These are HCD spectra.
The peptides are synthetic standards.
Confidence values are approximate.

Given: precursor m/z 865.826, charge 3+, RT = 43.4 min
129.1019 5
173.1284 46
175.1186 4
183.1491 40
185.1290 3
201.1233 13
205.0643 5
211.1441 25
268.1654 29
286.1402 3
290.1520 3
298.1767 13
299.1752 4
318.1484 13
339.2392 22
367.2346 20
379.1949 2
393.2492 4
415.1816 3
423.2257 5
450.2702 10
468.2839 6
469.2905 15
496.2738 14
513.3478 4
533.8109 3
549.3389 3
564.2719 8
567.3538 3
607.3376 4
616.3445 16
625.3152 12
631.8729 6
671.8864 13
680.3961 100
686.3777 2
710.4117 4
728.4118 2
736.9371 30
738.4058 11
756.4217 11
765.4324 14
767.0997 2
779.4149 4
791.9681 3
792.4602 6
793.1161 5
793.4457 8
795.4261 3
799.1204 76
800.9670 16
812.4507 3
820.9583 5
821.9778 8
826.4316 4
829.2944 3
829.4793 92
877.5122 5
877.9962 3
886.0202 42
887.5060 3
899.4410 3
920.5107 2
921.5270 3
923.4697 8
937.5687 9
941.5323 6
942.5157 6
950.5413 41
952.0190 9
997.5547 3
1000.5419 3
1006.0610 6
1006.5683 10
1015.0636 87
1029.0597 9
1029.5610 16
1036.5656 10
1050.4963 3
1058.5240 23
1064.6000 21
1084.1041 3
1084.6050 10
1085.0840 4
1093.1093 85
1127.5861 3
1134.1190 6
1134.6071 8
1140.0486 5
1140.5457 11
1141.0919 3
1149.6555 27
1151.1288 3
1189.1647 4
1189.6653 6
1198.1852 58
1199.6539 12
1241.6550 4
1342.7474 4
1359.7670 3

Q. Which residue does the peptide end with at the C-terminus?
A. K, lysine.

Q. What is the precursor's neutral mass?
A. It is 2594.456 Da, since (m/z − 1.00728) × 3 gives that value.

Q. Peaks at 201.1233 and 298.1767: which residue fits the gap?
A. That is a gap of 97.0534, so it matches proline (P) (residue mass 97.0528).

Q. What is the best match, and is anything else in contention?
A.
- SLPLGVEELGQLPPVEGPGGRPLRK: 0.99

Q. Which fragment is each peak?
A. 513.3478 = y4; 937.5687 = y9; 469.2905 = y9 2+; 533.8109 = y10 2+; 631.8729 = y12 2+; 680.3961 = y13 2+; 736.9371 = y14 2+; 800.9670 = y15 2+; 829.4793 = y16 2+; 886.0202 = y17 2+; 950.5413 = y18 2+; 1015.0636 = y19 2+; 1064.6000 = y20 2+; 1093.1093 = y21 2+; 1149.6555 = y22 2+; 1198.1852 = y23 2+; 799.1204 = y23 3+; 201.1233 = b2; 298.1767 = b3; 468.2839 = b5; 567.3538 = b6; 129.1019 = y1-H2O; 1342.7474 = y13-NH3; 671.8864 = y13-NH3 2+; 791.9681 = y15-H2O 2+; 792.4602 = y15-NH3 2+; 820.9583 = y16-NH3 2+; 877.5122 = y17-NH3 2+; 941.5323 = y18-H2O 2+; 1006.0610 = y19-H2O 2+; 1084.1041 = y21-H2O 2+; 1084.6050 = y21-NH3 2+; 1189.1647 = y23-H2O 2+; 1189.6653 = y23-NH3 2+; 393.2492 = b4-H2O; 450.2702 = b5-H2O; 549.3389 = b6-H2O; 920.5107 = b9-H2O; 173.1284 = a2; 183.1491 = internal LP-CO; 211.1441 = internal LP; 268.1654 = internal PLG; 286.1402 = internal GVE; 367.2346 = internal PLGV; 415.1816 = internal GVEE; 423.2257 = internal PPVE; 496.2738 = internal PLGVE; 625.3152 = internal PLGVEE; 1006.5683 = y19-H2O 2+ M+1